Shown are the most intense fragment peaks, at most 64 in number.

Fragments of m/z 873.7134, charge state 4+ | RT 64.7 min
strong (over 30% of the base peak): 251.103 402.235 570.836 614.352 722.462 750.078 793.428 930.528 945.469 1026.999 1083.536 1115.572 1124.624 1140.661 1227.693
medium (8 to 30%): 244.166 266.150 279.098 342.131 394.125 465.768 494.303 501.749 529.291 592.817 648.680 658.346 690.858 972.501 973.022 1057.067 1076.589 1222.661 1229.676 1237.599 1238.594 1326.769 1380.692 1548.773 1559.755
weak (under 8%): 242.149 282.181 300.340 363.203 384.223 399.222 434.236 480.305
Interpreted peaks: 402.235: y4 | 930.528: y9 | 465.768: y9(2+) | 1140.661: y11 +PI | 570.836: y11(2+) | 1227.693: y12 +S | 614.352: y12(2+) | 1326.769: y13 +V | 648.680: y18(3+) | 279.098: b2 +DY | 394.125: b3 +D | 501.749: b9(2+) | 1115.572: b10 +L | 690.858: b13(2+) +PPA | 945.469: b18(2+) | 1026.999: b19(2+) +Y | 1083.536: b20(2+) +L | 384.223: y4-18 | 251.103: a2 | 266.150: int(PPA) | 282.181: int(IPA) | 342.131: int(PDE) | 363.203: int(PPAP) | 399.222: int(SPIT)
Best hit: DYDPKASKPLPPAPAPDEYLVSPITGEKIPASK
Certainty: 90%
Modifications: none; Chemical formula: C160H251N37O50; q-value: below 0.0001; Protein match: Splicing factor 3A subunit 1 (Sf3a1, Q8K4Z5); Residues: 390-422; Order taken from the database: D1-Y2, P4-P9, P11-A13, P14-A15, P16-E18, P23-I24, T25-I29, P30-K33

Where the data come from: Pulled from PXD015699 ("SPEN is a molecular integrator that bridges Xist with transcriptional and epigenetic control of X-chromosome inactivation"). Taxonomy: Mus musculus. Conditions of this sample: material: nuclear extract; extract: GFP-trap immunoprecipitate. Digestion: trypsin. Peptides were fragmented with HCD and the spectra were recorded on Q Exactive HF-X.